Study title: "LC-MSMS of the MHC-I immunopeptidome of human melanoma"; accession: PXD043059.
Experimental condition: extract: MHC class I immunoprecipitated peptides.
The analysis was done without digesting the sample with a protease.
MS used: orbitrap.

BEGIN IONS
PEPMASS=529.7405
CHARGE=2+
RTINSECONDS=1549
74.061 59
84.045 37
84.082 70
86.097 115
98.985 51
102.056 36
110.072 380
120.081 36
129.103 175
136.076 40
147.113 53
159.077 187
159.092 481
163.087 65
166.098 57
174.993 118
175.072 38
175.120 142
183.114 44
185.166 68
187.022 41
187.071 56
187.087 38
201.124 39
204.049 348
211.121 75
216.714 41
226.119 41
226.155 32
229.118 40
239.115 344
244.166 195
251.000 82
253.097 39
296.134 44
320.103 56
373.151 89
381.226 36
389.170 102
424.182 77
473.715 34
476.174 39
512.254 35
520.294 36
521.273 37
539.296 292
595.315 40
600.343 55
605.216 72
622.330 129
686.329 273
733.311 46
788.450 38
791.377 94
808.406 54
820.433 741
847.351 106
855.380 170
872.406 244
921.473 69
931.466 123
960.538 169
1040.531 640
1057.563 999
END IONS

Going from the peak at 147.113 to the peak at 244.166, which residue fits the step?
Gap: 97.053 | Match: proline (P) | Residue mass: 97.053

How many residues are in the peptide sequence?
Residue count: 9.

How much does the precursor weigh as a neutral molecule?
The value is 1057.466 Da, the product of (m/z − 1.00728) and 2.

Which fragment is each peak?
74.061 → imm T
84.082 → imm K-NH3
110.072 → imm H
129.103 → y1-H2O
147.113 → y1
159.077 → a2
159.092 → imm W
187.071 → b2
226.155 → y2-H2O
244.166 → y2
296.134 → int(GTH)
373.151 → b3
381.226 → y3
539.296 → y5
622.330 → y6-CH4SO
686.329 → y6
808.406 → y7-CH4SO
855.380 → y7-NH3
872.406 → y7

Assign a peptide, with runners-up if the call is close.
DAWM[Oxidation]GTHPK 99%

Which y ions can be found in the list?
y1, y2, y3, y5, y6 and y7.

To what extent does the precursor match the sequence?
The calculated m/z is 529.7398, so the error is +1.3 ppm.